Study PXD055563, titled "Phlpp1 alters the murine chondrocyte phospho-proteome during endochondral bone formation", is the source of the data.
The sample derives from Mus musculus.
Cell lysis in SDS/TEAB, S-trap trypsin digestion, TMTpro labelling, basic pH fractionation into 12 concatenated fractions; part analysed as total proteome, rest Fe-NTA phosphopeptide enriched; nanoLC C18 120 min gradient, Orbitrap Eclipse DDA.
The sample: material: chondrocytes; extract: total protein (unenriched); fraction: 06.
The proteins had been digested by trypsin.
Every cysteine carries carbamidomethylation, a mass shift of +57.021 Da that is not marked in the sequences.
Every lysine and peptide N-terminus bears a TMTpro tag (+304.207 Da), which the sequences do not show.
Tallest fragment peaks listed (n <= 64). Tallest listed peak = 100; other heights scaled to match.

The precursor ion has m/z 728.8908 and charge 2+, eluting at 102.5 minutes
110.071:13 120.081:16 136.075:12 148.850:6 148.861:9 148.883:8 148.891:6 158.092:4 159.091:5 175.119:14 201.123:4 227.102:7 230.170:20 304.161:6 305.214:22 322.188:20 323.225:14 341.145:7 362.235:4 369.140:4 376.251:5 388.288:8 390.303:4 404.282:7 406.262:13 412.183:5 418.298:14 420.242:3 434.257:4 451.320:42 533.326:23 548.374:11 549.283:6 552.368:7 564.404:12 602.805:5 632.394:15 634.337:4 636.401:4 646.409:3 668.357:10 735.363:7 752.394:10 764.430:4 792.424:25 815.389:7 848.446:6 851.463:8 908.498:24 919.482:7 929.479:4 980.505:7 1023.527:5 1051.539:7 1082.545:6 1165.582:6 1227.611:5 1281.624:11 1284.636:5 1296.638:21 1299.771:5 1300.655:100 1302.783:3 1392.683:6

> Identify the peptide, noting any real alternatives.
EDWIAYISR (very strong, 99%)

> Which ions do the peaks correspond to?
| m/z | ion |
|---|---|
| 908.50 | y7 |
| 305.21 | cleaved tag |
| 175.12 | y1 |
| 406.26 | a1 |
| 136.08 | imm(Y) |
| 919.48 | b5 |
| 735.36 | b3 |
| 549.28 | b2 |
| 848.45 | b4 |
| 1082.55 | b6 |
| 1023.53 | y8 |
| 159.09 | imm(W) |
| 434.26 | b1 |
| 158.09 | y1-NH3 |
Probably mixed in: IDVCPENAEVTLTDFR (3+, m/z 728.37): y2 322.19, b2 533.33, b3 632.39, y6 752.39, b4 792.42, y7 851.46, y8 980.51, y9 1051.54, y10 1165.58